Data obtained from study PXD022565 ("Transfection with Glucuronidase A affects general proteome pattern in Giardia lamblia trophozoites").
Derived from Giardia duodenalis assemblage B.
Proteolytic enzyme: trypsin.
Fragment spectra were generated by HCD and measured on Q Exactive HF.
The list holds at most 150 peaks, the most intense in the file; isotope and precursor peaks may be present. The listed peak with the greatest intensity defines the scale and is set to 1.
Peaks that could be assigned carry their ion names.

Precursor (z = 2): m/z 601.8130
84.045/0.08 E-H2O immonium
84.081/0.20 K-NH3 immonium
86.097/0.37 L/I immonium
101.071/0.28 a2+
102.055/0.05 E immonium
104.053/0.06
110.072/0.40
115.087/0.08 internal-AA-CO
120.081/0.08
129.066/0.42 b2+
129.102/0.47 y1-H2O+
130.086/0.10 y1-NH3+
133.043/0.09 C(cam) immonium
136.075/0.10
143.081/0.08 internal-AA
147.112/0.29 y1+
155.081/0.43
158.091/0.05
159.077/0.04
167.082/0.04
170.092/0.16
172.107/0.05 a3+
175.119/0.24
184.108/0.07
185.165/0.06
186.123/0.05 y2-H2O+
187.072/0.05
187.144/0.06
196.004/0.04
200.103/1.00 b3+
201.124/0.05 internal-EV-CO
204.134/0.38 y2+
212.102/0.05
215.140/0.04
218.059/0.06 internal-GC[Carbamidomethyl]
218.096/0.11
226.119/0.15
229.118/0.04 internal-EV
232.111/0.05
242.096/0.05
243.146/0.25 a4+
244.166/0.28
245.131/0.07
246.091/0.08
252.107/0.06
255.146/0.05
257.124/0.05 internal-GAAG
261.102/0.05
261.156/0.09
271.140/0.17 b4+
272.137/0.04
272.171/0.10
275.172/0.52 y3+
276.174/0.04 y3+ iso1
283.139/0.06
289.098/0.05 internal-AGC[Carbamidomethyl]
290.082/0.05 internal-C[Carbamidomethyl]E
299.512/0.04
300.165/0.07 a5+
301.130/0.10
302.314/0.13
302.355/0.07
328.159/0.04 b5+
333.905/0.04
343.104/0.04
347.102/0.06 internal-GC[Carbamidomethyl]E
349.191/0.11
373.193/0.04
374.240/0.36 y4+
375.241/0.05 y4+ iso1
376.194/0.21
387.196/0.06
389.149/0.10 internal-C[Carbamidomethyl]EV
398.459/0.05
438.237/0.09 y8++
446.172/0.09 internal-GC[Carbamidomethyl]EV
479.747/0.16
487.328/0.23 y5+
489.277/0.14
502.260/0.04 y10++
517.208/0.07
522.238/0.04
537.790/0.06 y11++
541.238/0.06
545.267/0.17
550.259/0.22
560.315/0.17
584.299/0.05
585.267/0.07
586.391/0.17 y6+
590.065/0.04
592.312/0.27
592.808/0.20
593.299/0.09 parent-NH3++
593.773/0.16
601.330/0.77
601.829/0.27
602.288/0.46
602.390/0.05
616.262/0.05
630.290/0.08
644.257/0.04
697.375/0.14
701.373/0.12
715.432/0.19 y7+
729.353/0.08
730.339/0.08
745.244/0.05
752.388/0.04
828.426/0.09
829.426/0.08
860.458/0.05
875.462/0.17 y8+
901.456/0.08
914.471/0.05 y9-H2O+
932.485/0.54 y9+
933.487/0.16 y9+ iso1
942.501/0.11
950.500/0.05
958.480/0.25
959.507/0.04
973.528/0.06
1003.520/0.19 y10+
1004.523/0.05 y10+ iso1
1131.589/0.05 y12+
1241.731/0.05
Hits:
#1 AGAAGC[Carbamidomethyl]EVIVAGK (99%)
Modified residues: carbamidomethylation on C6
Elemental formula: C50H87N15O17S
Precursor error: -0.9 ppm
Backbone bonds with an ion: 12 of 12
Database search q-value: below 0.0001
Protein's organism: Giardia duodenalis
Precursor neutral mass: 1201.611 Da
Residues the ladder does not order: none